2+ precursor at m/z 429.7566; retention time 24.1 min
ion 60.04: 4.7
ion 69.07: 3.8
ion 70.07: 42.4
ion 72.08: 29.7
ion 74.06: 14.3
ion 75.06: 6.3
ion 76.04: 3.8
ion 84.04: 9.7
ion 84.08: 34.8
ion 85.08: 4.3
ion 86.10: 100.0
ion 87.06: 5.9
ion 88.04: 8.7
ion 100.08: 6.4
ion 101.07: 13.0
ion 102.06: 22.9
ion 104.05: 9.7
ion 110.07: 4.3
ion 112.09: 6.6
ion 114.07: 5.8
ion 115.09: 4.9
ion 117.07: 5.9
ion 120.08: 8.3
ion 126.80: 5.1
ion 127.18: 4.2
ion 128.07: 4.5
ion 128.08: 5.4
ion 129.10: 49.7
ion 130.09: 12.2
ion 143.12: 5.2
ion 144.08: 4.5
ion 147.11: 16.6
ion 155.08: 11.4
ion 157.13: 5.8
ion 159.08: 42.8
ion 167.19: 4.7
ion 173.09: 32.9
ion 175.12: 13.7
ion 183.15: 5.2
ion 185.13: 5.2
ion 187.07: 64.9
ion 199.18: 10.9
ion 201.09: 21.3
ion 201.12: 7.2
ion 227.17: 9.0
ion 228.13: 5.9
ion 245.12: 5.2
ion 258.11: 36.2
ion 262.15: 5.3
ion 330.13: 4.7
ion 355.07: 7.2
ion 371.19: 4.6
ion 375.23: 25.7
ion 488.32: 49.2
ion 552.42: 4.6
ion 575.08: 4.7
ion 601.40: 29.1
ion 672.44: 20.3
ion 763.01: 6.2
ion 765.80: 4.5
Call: DAALIISR - 99%
PTMs: none
Formula: C37H67N11O12
Calculated monoisotopic mass: 857.4971 Da
Precursor mass error: +1.8 ppm
Share of listed intensity explained: 50%
Backbone bonds with an ion: 6 of 7
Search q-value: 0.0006
Species: Pseudoramibacter alactolyticus
Neutral mass: 857.499 Da
Order taken from the database: D1-A2
Peak assignments:
ion 60.04: 4.7 = S immonium
ion 69.07: 3.8 = ?
ion 70.07: 42.4 = ?
ion 72.08: 29.7 = ?
ion 74.06: 14.3 = ?
ion 75.06: 6.3 = ?
ion 76.04: 3.8 = ?
ion 84.04: 9.7 = ?
ion 84.08: 34.8 = ?
ion 85.08: 4.3 = ?
ion 86.10: 100.0 = L/I immonium
ion 87.06: 5.9 = ?
ion 88.04: 8.7 = a1+
ion 100.08: 6.4 = ?
ion 101.07: 13.0 = ?
ion 102.06: 22.9 = ?
ion 104.05: 9.7 = ?
ion 110.07: 4.3 = ?
ion 112.09: 6.6 = R-NH3 immonium
ion 114.07: 5.8 = ?
ion 115.09: 4.9 = ?
ion 117.07: 5.9 = ?
ion 120.08: 8.3 = ?
ion 126.80: 5.1 = ?
ion 127.18: 4.2 = ?
ion 128.07: 4.5 = ?
ion 128.08: 5.4 = ?
ion 129.10: 49.7 = ?
ion 130.09: 12.2 = ?
ion 143.12: 5.2 = ?
ion 144.08: 4.5 = ?
ion 147.11: 16.6 = ?
ion 155.08: 11.4 = ?
ion 157.13: 5.8 = AL-CO internal
ion 159.08: 42.8 = a2+
ion 167.19: 4.7 = ?
ion 173.09: 32.9 = ?
ion 175.12: 13.7 = y1+
ion 183.15: 5.2 = ?
ion 185.13: 5.2 = AL internal
ion 187.07: 64.9 = b2+
ion 199.18: 10.9 = LI-CO internal
ion 201.09: 21.3 = ?
ion 201.12: 7.2 = IS internal
ion 227.17: 9.0 = LI internal
ion 228.13: 5.9 = ?
ion 245.12: 5.2 = y2-NH3+
ion 258.11: 36.2 = b3+
ion 262.15: 5.3 = y2+
ion 330.13: 4.7 = ?
ion 355.07: 7.2 = ?
ion 371.19: 4.6 = b4+
ion 375.23: 25.7 = y3+
ion 488.32: 49.2 = y4+
ion 552.42: 4.6 = ?
ion 575.08: 4.7 = ?
ion 601.40: 29.1 = y5+
ion 672.44: 20.3 = y6+
ion 763.01: 6.2 = ?
ion 765.80: 4.5 = ?

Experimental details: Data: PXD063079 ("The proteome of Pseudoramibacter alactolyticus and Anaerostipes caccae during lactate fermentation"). The study covers Anaerostipes caccae and Pseudoramibacter alactolyticus. Sample conditions: material: cells; time: mid-exponential phase. Digestion of the proteins employed trypsin. The spectra come from Q Exactive, and fragmentation was by HCD.